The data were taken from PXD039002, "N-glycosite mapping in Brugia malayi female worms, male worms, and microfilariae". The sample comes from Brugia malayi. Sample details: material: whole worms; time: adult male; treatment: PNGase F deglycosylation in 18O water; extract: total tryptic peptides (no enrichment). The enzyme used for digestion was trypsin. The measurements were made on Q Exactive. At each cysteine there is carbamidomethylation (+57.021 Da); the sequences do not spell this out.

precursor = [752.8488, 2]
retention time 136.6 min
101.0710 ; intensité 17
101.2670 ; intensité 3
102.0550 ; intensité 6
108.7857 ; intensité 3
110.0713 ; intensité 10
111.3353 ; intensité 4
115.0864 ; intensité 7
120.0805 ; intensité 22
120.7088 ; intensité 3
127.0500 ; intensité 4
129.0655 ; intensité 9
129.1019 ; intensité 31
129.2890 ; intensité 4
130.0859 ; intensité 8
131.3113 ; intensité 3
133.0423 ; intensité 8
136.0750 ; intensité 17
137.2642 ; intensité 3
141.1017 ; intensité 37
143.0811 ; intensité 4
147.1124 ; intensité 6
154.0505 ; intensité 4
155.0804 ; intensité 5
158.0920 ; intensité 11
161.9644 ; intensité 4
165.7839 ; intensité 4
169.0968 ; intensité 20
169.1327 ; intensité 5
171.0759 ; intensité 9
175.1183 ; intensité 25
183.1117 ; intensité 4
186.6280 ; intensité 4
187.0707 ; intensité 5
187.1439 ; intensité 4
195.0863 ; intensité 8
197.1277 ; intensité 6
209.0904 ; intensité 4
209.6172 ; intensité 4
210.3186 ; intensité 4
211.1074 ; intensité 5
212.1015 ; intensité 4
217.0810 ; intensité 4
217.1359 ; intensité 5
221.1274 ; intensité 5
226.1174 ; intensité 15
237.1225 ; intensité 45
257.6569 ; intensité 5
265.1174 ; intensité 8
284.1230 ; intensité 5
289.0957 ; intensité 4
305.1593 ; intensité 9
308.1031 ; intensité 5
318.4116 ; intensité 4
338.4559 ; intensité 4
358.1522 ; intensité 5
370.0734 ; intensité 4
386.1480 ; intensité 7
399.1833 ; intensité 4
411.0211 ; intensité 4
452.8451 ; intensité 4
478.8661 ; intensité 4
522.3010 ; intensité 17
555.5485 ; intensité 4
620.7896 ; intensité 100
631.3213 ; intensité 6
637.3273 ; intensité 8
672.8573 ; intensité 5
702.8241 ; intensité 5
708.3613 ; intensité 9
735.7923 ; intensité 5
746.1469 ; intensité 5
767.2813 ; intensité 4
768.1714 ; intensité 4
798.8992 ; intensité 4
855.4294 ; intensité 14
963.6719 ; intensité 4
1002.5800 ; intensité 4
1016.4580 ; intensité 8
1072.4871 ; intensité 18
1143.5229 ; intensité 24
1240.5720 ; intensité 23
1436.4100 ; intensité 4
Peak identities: y(1) +R 175.1183 | y(4) +VTF 522.3010 | y(5) +D 637.3273 | y(6) +A 708.3613 | y(7) +F 855.4294 | y(9) +GC 1072.4871 | y(10) +A 1143.5229 | y(11) +P 1240.5720 | y(11)(2+) 620.7896 | b(2) +TY 265.1174 | y(1)-NH3 158.0920 | y(2)-NH3 305.1593 | a(2) 237.1225 | int. AG-CO 101.0710 | int. AG 129.0655 | int. PA-CO 141.1017 | int. PA 169.0968 | int. AD 187.0707 | int. PAG 226.1174 | int. AGC 289.0957 | int. CF 308.1031 | int. PAGC 386.1480 | imm F 120.0805 | imm C(cam) 133.0423 | imm Y 136.0750
Likeliest peptide: TYPAGCFADVTFR
Posterior probability: 99%
Calculated monoisotopic mass: 1503.6816 Da
Protein: Bm1892 (bma-ahsa-1, A0A0H5SAB9)